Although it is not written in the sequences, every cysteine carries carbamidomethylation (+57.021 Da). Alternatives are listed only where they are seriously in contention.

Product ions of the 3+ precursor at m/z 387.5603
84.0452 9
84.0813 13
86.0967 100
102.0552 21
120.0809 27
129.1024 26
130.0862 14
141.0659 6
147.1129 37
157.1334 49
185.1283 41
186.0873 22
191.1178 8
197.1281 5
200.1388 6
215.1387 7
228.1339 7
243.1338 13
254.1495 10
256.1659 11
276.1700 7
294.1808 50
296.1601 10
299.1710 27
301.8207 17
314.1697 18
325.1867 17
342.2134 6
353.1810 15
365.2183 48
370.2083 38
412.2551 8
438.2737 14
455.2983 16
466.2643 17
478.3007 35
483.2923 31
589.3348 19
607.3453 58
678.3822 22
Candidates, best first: {"ALANLAELAFK": "99%"}
Mods: none; Calculated mass: 1159.6601 Da; Share of listed intensity explained: 91%; Backbone bonds with an ion: 9 of 10; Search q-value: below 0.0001; Protein: protein disulfide-isomerase (SMACR_01494, A0A8S8ZG83)
Explained peaks: {"84.0452": "imm(E-18)", "84.0813": "imm(K-17)", "86.0967": "imm(L/I)", "102.0552": "imm(E)", "120.0809": "imm(F)", "129.1024": "y1-18", "130.0862": "y1-17", "147.1129": "y1", "157.1334": "a2", "185.1283": "b2", "186.0873": "int(AN)", "200.1388": "int(NL-28)", "215.1387": "int(EL-28)", "228.1339": "int(NL)", "243.1338": "int(EL)", "256.1659": "b3", "276.1700": "y2-18", "294.1808": "y2", "296.1601": "int(LAE-18)", "299.1710": "int(LAN)", "314.1697": "int(LAE)", "342.2134": "a4", "353.1810": "b4-17", "365.2183": "y3", "370.2083": "b4", "412.2551": "int(LANL)", "455.2983": "a5", "466.2643": "b5-17", "478.3007": "y4", "483.2923": "b5", "589.3348": "y5-18", "607.3453": "y5", "678.3822": "y6"}

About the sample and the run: The analysed material came from Sordaria macrospora. Recorded for this sample: strain: R19027 (wild type); genotype: wild type; genome: PRJNA391581; material: mycelium; time: 7 days; medium: BMM liquid medium; method: trypsin digestion, pH 8. Cleaved with trypsin.